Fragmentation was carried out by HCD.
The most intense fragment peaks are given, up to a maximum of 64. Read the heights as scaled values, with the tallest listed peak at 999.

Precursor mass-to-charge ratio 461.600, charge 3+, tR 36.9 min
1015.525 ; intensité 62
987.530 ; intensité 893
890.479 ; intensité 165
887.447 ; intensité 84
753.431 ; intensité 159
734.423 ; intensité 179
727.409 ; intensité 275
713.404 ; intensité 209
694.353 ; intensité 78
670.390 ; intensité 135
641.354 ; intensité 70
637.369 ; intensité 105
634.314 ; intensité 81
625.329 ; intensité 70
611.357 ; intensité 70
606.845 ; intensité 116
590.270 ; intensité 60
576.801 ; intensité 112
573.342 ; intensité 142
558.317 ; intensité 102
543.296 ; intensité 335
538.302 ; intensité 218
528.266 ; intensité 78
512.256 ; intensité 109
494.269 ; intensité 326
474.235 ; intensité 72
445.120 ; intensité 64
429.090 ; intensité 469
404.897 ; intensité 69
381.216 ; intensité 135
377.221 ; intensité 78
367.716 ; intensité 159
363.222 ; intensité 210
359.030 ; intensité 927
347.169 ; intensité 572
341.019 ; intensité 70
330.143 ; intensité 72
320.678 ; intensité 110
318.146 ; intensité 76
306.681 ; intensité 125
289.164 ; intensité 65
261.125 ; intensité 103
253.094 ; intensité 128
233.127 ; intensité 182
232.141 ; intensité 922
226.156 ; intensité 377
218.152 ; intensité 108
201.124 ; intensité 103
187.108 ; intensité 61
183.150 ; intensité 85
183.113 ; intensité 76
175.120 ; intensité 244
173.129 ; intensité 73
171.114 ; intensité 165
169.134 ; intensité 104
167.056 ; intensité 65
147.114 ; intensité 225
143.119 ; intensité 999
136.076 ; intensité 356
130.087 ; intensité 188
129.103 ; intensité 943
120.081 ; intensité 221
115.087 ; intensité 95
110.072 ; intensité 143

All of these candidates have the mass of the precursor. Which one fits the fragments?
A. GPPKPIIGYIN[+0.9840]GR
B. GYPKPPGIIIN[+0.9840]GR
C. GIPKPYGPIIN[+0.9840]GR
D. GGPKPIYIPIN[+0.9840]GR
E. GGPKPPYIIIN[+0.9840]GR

C (GIPKPYGPIIN[+0.9840]GR). Tally of matched b and y ions: 3 for A, 7 for B, 13 for C, 5 for D and 4 for E.

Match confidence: very strong
Peaks accounted for: [(136.076, "imm(Y)"), (143.119, "a2"), (171.114, "b2"), (175.120, "y1"), (226.156, "internal-PK"), (232.141, "y2"), (233.127, "internal-PY-CO"), (261.125, "internal-PY"), (318.146, "internal-PYG"), (330.143, "y3-NH3"), (347.169, "y3"), (404.897, "y11³⁺"), (494.269, "y9²⁺"), (543.296, "internal-PKPYG"), (558.317, "y10²⁺"), (573.342, "y5"), (606.845, "y11²⁺"), (670.390, "y6"), (713.404, "b7"), (727.409, "y7"), (890.479, "y8"), (987.530, "y9")]